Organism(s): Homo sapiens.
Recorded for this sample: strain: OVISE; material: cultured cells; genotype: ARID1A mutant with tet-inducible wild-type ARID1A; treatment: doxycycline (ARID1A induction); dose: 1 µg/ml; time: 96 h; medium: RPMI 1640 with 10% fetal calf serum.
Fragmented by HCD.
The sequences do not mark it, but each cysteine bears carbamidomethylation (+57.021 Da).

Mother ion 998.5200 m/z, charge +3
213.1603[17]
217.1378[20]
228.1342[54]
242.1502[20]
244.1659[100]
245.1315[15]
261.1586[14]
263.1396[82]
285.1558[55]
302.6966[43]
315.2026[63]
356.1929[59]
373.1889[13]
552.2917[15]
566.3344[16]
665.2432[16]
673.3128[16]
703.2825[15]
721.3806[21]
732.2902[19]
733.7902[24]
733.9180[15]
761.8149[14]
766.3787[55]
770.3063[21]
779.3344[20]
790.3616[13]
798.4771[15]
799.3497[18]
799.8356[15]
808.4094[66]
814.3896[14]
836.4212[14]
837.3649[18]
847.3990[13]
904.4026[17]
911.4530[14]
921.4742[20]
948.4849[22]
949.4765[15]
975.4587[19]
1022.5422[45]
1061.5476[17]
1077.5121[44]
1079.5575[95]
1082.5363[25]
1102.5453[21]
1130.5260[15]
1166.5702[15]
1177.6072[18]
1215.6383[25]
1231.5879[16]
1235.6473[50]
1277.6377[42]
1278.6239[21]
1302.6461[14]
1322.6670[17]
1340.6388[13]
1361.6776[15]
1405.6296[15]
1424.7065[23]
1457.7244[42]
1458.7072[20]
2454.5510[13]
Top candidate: NLGAPIGSGLSDLFDLTSGVGTLSGSYVAPK (confidence 0.90)
Monoisotopic mass: 2992.5393 Da
Explained intensity: 49%
Observed mass: 2992.538 Da
Order taken from the database: N1-L2, P5-I6, G7-D12, L13-D15, L16-S18, G19-V20, T22-L23, G25-V28, P30-K31
Fragment annotation: 228.1342 b2; 242.1502 LGA internal; 244.1659 y2; 261.1586 LF internal; 263.1396 YV internal; 285.1558 b3; 315.2026 y3; 356.1929 b4; 566.3344 b6; 721.3806 y7; 808.4094 y8; 1022.5422 y10; 1061.5476 y11-H2O; 1079.5575 y11; 1082.5363 b12; 1177.6072 b13-H2O; 1235.6473 y13; 1457.7244 b15